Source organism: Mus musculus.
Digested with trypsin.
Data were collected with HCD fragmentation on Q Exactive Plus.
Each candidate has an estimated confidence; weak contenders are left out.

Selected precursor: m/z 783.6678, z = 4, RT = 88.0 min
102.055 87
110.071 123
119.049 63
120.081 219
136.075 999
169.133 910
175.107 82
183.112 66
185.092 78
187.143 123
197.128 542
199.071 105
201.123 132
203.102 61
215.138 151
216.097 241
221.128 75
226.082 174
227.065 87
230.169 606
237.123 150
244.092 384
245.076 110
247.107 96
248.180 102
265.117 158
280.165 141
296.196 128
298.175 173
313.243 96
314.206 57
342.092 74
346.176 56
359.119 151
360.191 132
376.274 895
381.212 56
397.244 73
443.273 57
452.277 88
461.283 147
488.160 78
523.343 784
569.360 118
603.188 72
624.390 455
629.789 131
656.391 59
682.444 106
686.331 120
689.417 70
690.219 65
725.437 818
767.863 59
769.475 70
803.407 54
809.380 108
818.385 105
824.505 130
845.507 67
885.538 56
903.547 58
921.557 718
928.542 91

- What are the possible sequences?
  NEDEDSPNK(tmt)LYTLVTYVPVTTFK(tmt) (secure)

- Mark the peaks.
  376.274 [y1] | 523.343 [y2] | 624.390 [y3] | 725.437 [y4] | 824.505 [y5] | 921.557 [y6] | 461.283 [y6^2] | 244.092 [b2] | 359.119 [b3] | 488.160 [b4] | 603.188 [b5] | 690.219 [b6] | 629.789 [b9^2] | 686.331 [b10^2] | 767.863 [b11^2] | 818.385 [b12^2] | 903.547 [y6-18] | 452.277 [y6-18^2] | 928.542 [y14-18^2] | 226.082 [b2-18] | 227.065 [b2-17] | 342.092 [b3-17] | 809.380 [b12-18^2] | 216.097 [a2] | 169.133 [internal-VP-28] | 175.107 [internal-TT-28] | 183.112 [internal-VT-18] | 185.092 [internal-SP] | 187.143 [internal-TL-28] | 197.128 [internal-VP] | 201.123 [internal-VT] | 203.102 [internal-TT] | 215.138 [internal-TL] | 237.123 [internal-YT-28] | 245.076 [internal-ED] | 247.107 [internal-YT-18] | 265.117 [internal-YT] | 280.165 [internal-PVT-18] | 296.196 [internal-VPV] | 298.175 [internal-PVT] | 314.206 [internal-TLV] | 360.191 [internal-YVP] | 397.244 [internal-VPVT] | 569.360 [internal-PNK(tmt)] | 656.391 [internal-SPNK(tmt)] | 682.444 [internal-PNK(tmt)L] | 845.507 [internal-PNK(tmt)LY] | 102.055 [imm. E] | 120.081 [imm. F] | 136.075 [imm. Y] | 230.169 [intact tag]

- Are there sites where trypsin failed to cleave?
  It contains 1, located after K9.

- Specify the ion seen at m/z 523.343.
  Assignment for m/z 523.343: y2, i.e. the last 2 residues (FK), charge 1+.

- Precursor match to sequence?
  Theoretical m/z 783.6693; mass error -1.9 ppm.

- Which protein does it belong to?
  Large ribosomal subunit protein eL31 (Rpl31, P62900), residues 93 to 115.